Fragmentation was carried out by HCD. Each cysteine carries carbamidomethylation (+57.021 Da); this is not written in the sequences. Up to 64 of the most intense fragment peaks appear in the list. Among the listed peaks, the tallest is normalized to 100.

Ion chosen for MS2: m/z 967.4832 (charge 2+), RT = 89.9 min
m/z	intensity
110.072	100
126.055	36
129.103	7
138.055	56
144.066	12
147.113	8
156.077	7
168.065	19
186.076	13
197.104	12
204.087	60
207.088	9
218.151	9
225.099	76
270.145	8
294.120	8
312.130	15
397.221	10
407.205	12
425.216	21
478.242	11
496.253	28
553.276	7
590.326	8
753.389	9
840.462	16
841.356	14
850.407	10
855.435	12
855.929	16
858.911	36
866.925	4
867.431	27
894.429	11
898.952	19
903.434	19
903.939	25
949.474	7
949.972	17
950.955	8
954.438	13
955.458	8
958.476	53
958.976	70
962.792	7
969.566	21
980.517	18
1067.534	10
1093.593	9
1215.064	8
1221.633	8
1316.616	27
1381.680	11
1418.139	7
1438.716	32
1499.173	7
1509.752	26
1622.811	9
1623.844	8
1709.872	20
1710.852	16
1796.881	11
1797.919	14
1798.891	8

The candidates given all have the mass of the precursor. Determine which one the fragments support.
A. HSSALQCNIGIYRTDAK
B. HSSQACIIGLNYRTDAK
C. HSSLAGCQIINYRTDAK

The answer is C, HSSLAGCQIINYRTDAK.

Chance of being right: 0.99
Assignments: imm. H (110.072), y1-H2O (129.103), y1 (147.113), a2 (197.104), b2-H2O (207.088), y2 (218.151), b2 (225.099), b3-H2O (294.120), b3 (312.130), a4 (397.221), b4-H2O (407.205), b4 (425.216), b5-H2O (478.242), b5 (496.253), b6 (553.276), y5 (590.326), y6 (753.389), b8 (841.356), y7-NH3 (850.407), y15^2+ (855.435), y15^2+ iso1 (855.929), b15^2+ (858.911), y7 (867.431), b16^2+ (894.429), y16^2+ (898.952), b9 (954.438), parent-H2O^2+ (958.476), parent-NH3^2+ (958.976), y8 (980.517), b10 (1067.534), y9 (1093.593), y11 (1381.680), y12 (1438.716), y13 (1509.752), y14 (1622.811), y15 (1709.872), y16 (1796.881)